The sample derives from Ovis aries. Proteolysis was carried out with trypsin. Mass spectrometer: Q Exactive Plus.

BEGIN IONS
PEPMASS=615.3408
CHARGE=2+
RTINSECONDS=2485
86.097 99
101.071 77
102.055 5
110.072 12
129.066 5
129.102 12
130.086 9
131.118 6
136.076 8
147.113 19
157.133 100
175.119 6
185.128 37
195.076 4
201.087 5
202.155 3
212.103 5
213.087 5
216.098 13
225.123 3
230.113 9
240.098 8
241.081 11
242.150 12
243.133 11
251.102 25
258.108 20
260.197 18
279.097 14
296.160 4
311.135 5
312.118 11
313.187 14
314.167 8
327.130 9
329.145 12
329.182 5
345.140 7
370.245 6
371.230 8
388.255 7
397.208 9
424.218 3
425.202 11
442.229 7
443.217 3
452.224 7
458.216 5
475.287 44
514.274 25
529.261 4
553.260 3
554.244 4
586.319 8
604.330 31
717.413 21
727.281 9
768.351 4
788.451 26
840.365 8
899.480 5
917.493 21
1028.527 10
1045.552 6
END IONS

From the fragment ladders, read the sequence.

The precursor, m/z 615.3408 with charge state 2+, has neutral mass 1228.667 Da.

y series from the C-terminal end, starting value H2O + H+ (19.018):
y1 147.113: +128.095 = K
y2 260.197: +113.084 = L/I
y3 388.255: +128.058 = Q
y4 475.287: +87.032 = S
y5 604.330: +129.043 = E
y6 717.413: +113.083 = L/I
y7 788.451: +71.038 = A
y8 917.493: +129.042 = E
y9 1045.552: +128.059 = Q
Spacing between the final y ion and MH+: 184.12 = maybe A + L/I; order not shown

b series, N-terminal residue first, counted from a proton (1.007):
b2 185.128: +184.121 = maybe A + L/I; order not shown
b3 313.187: +128.059 = Q
b4 442.229: +129.042 = E

From these steps alone: <gap 184.121>QEALESQLK. Mass does not tell L from I, so L stands for either.

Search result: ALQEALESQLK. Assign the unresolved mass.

Gap 184.121 -> AL (184.121)
Calculated mass 1228.666 Da; observed 1228.667 Da.

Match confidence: very high
Peak labels:
147.113 y1+
260.197 y2+
388.255 y3+
475.287 y4+
604.330 y5+
717.413 y6+
788.451 y7+
917.493 y8+
1045.552 y9+
185.128 b2+
313.187 b3+
442.229 b4+
129.102 y1-H2O+
130.086 y1-NH3+
370.245 y3-H2O+
371.230 y3-NH3+
586.319 y5-H2O+
899.480 y8-H2O+
1028.527 y9-NH3+
514.274 y9-H2O++
296.160 b3-NH3+
424.218 b4-H2O+
425.202 b4-NH3+
157.133 a2+
201.087 internal EA
216.098 internal SQ
225.123 internal LE-H2O
230.113 internal QE-CO
240.098 internal QE-H2O
242.150 internal LQ
243.133 internal LE
258.108 internal QE
311.135 internal QEA-H2O
327.130 internal ESQ-H2O
329.145 internal QEA
329.182 internal SQL
345.140 internal ESQ
86.097 Imm-L/I
101.071 Imm-Q
102.055 Imm-E